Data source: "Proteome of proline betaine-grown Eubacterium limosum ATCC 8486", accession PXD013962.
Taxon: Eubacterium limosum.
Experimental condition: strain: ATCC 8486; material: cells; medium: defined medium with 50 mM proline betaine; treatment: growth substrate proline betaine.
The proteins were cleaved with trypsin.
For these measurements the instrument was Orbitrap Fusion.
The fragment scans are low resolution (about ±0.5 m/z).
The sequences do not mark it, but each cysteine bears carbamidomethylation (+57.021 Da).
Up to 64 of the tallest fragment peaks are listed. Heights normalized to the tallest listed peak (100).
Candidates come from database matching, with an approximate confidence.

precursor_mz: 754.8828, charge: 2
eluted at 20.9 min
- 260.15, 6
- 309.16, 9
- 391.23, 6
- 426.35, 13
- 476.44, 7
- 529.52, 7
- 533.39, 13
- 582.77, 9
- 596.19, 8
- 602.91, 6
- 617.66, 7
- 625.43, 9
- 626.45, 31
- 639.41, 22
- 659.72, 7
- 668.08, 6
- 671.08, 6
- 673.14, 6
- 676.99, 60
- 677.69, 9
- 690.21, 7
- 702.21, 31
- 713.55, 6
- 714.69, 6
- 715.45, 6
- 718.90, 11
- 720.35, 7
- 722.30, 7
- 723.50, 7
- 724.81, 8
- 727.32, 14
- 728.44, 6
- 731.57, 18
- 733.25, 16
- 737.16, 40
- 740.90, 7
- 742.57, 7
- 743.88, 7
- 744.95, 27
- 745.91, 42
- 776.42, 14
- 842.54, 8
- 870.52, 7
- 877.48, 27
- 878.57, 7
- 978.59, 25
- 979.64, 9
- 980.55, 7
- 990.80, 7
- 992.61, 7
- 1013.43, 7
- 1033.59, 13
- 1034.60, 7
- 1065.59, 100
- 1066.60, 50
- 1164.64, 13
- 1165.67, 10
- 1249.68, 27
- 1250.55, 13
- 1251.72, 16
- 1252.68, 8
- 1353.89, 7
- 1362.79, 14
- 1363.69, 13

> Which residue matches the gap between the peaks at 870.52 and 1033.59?
The difference is 163.07, which corresponds to tyrosine (Y), residue mass 163.06.

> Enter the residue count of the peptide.
The peptide is 14 residues long.

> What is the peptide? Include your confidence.
GVTSVSTTHYSELK (prob. 99%)

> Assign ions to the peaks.
y2 (260.15), b5-H2O (426.35), y4 (476.44), y9²⁺ (533.39), y10²⁺ (582.77), b12²⁺ (625.43), y11²⁺ (626.45), y5 (639.41), y12²⁺ (676.99), b8-H2O (715.45), p-H2O²⁺ (745.91), y6 (776.42), a9 (842.54), b9 (870.52), y7 (877.48), y7 isotope (878.57), y8 (978.59), y8 isotope (979.64), b10 (1033.59), b10 isotope (1034.60), y9 (1065.59), y9 isotope (1066.60), y10 (1164.64), y10 isotope (1165.67), b12 (1249.68), b12 isotope (1250.55), y11 (1251.72), y11 isotope (1252.68), b13 (1362.79), b13 isotope (1363.69)

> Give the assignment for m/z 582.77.
For m/z 582.77, the assignment is y10²⁺: the last 10 residues (VSTTHYSELK), charge 2+.

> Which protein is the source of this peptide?
Endonuclease MutS2 (mutS2, A0ABT5ULN1), residues 440 to 453.

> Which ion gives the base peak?
m/z 1065.59 is assigned as y9, that is, the last 9 residues (STTHYSELK), charge 1+.